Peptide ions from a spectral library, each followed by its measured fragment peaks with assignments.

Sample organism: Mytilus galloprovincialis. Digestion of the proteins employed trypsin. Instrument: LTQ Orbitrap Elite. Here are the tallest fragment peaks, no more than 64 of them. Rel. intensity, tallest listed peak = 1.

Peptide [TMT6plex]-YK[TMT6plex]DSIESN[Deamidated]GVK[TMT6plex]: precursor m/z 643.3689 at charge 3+
* pico 110.071 intens. 0.046
* pico 136.076 intens. 0.035 "imm. Y"
* pico 171.076 intens. 0.021
* pico 173.150 intens. 0.048
* pico 175.119 intens. 0.036
* pico 175.156 intens. 0.025
* pico 186.153 intens. 0.032
* pico 188.103 intens. 0.020
* pico 188.160 intens. 0.050
* pico 198.087 intens. 0.050
* pico 216.097 intens. 0.030
* pico 221.159 intens. 0.047
* pico 229.167 intens. 0.023
* pico 230.170 intens. 0.682 "intact tag"
* pico 248.180 intens. 0.028
* pico 251.247 intens. 0.843
* pico 253.254 intens. 0.773
* pico 255.248 intens. 1.000
* pico 255.261 intens. 0.767
* pico 257.255 intens. 0.714
* pico 259.262 intens. 0.599
* pico 259.274 intens. 0.567
* pico 261.268 intens. 0.667
* pico 263.275 intens. 0.024
* pico 276.166 intens. 0.039
* pico 351.312 intens. 0.030
* pico 365.238 intens. 0.058 "a1"
* pico 372.243 intens. 0.026
* pico 376.275 intens. 0.240 "y1"
* pico 393.233 intens. 0.054 "b1"
* pico 471.310 intens. 0.021
* pico 475.342 intens. 0.048 "y2"
* pico 532.365 intens. 0.318 "y3"
* pico 597.843 intens. 0.053 "b6^2+"
* pico 647.390 intens. 0.051 "y4"
* pico 708.386 intens. 0.045
* pico 710.407 intens. 0.055
* pico 711.397 intens. 0.038
* pico 734.423 intens. 0.087 "y5"
* pico 863.465 intens. 0.061 "y6"
* pico 865.514 intens. 0.211 "b3"
* pico 881.512 intens. 0.023
* pico 952.535 intens. 0.115 "b4"
* pico 970.535 intens. 0.031
* pico 1037.630 intens. 0.085
* pico 1039.547 intens. 0.035
* pico 1063.566 intens. 0.082 "y8"
* pico 1127.560 intens. 0.053
* pico 1195.661 intens. 0.021
* pico 1239.593 intens. 0.030
* pico 1241.605 intens. 0.035
* pico 1242.596 intens. 0.054
* pico 1396.729 intens. 0.084 "b8"
* pico 1501.010 intens. 0.022
* pico 1542.782 intens. 0.028
* pico 1613.808 intens. 0.031
* pico 1618.829 intens. 0.029
* pico 1619.818 intens. 0.036
* pico 1682.955 intens. 0.022
* pico 1769.948 intens. 0.051
* pico 1773.958 intens. 0.080
* pico 1797.679 intens. 0.021
* pico 1812.519 intens. 0.023
* pico 1824.718 intens. 0.021
Confidence: secure

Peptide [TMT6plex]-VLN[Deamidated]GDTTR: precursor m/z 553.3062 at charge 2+
* pico 110.071 intens. 0.272
* pico 112.087 intens. 0.081 "imm. R-NH3"
* pico 115.086 intens. 0.054
* pico 116.071 intens. 0.075
* pico 120.081 intens. 0.159
* pico 158.092 intens. 0.227 "y1-NH3"
* pico 173.150 intens. 0.060
* pico 175.119 intens. 0.929 "y1"
* pico 178.134 intens. 0.069
* pico 186.153 intens. 0.060
* pico 188.160 intens. 0.071
* pico 223.155 intens. 0.822
* pico 230.170 intens. 1.000 "intact tag"
* pico 251.150 intens. 0.457
* pico 251.247 intens. 0.633
* pico 253.242 intens. 0.570
* pico 253.254 intens. 0.949
* pico 255.248 intens. 0.765
* pico 255.261 intens. 0.504
* pico 257.255 intens. 0.763
* pico 259.140 intens. 0.168 "y2-NH3"
* pico 259.261 intens. 0.606
* pico 259.274 intens. 0.474
* pico 261.269 intens. 0.631
* pico 268.140 intens. 0.059
* pico 269.125 intens. 0.059
* pico 276.166 intens. 0.103 "y2"
* pico 286.151 intens. 0.155
* pico 288.082 intens. 0.092 "internal-N[Deamidated]GD"
* pico 301.244 intens. 0.320 "a1"
* pico 303.178 intens. 0.163
* pico 329.239 intens. 0.349 "b1"
* pico 333.188 intens. 0.110
* pico 358.229 intens. 0.055
* pico 359.211 intens. 0.055
* pico 360.189 intens. 0.056 "y3-NH3"
* pico 361.198 intens. 0.265
* pico 376.275 intens. 0.166
* pico 377.214 intens. 0.633 "y3"
* pico 389.129 intens. 0.052 "internal-N[Deamidated]GDT"
* pico 416.261 intens. 0.093
* pico 442.322 intens. 0.207 "b2"
* pico 460.332 intens. 0.071
* pico 472.271 intens. 0.062
* pico 475.214 intens. 0.055 "y4-NH3"
* pico 483.291 intens. 0.062
* pico 505.235 intens. 0.054
* pico 532.235 intens. 0.060 "y5-NH3"
* pico 536.294 intens. 0.214
* pico 549.263 intens. 0.685 "y5"
* pico 557.350 intens. 0.242 "b3"
* pico 575.242 intens. 0.069
* pico 587.299 intens. 0.312
* pico 614.371 intens. 0.102 "b4"
* pico 618.282 intens. 0.066
* pico 646.280 intens. 0.053 "y6-H2O"
* pico 647.263 intens. 0.106 "y6-NH3"
* pico 657.414 intens. 0.066
* pico 664.290 intens. 0.445 "y6"
* pico 729.398 intens. 0.375 "b5"
* pico 777.373 intens. 0.197 "y7"
* pico 802.453 intens. 0.060
* pico 947.471 intens. 0.187
* pico 950.482 intens. 0.130
Confidence: secure

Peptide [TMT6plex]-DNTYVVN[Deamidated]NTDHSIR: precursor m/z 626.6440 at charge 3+
* pico 110.071 intens. 0.355 "imm. H"
* pico 133.043 intens. 0.036
* pico 136.076 intens. 0.924 "imm. Y"
* pico 158.093 intens. 0.058 "y1-NH3"
* pico 171.149 intens. 0.040
* pico 173.128 intens. 0.035
* pico 175.119 intens. 0.292 "y1"
* pico 225.098 intens. 0.086 "internal-HS"
* pico 230.170 intens. 0.246 "intact tag"
* pico 237.124 intens. 0.038
* pico 251.248 intens. 0.209
* pico 253.093 intens. 0.062 "internal-DH"
* pico 253.254 intens. 0.245
* pico 255.248 intens. 0.498
* pico 255.261 intens. 0.432
* pico 259.140 intens. 0.040
* pico 259.262 intens. 0.150
* pico 259.275 intens. 0.175
* pico 288.203 intens. 0.069 "y2"
* pico 315.259 intens. 0.053
* pico 343.255 intens. 0.036
* pico 345.197 intens. 0.138 "b1"
* pico 375.235 intens. 0.135 "y3"
* pico 376.275 intens. 0.046
* pico 431.245 intens. 0.060 "a2"
* pico 459.240 intens. 0.266 "b2"
* pico 477.259 intens. 0.032
* pico 495.267 intens. 0.081 "y4-NH3"
* pico 512.294 intens. 0.527 "y4"
* pico 516.262 intens. 0.131
* pico 516.297 intens. 0.042
* pico 529.281 intens. 0.042
* pico 532.293 intens. 0.436 "a3"
* pico 542.277 intens. 0.170 "b3-H2O"
* pico 555.215 intens. 0.038
* pico 559.289 intens. 0.032
* pico 560.289 intens. 1.000 "b3"
* pico 583.212 intens. 0.035
* pico 606.304 intens. 0.093
* pico 607.306 intens. 0.150
* pico 610.295 intens. 0.042 "y5-NH3"
* pico 644.348 intens. 0.098
* pico 658.328 intens. 0.048
* pico 659.325 intens. 0.088
* pico 670.245 intens. 0.039
* pico 679.324 intens. 0.042
* pico 695.355 intens. 0.363 "a4"
* pico 705.343 intens. 0.053 "b4-H2O"
* pico 716.383 intens. 0.081
* pico 722.340 intens. 0.042
* pico 723.351 intens. 0.632 "b4"
* pico 728.370 intens. 0.078 "y6"
* pico 794.422 intens. 0.062 "a5"
* pico 796.383 intens. 0.072
* pico 822.420 intens. 0.203 "b5"
* pico 825.385 intens. 0.056 "y7-NH3"
* pico 842.413 intens. 0.165 "y7"
* pico 877.411 intens. 0.035
* pico 940.413 intens. 0.101 "y8-NH3"
* pico 957.438 intens. 0.184 "y8"
* pico 1039.486 intens. 0.033 "y9-NH3"
* pico 1056.507 intens. 0.141 "y9"
* pico 1093.507 intens. 0.073
* pico 1095.515 intens. 0.142
Confidence: secure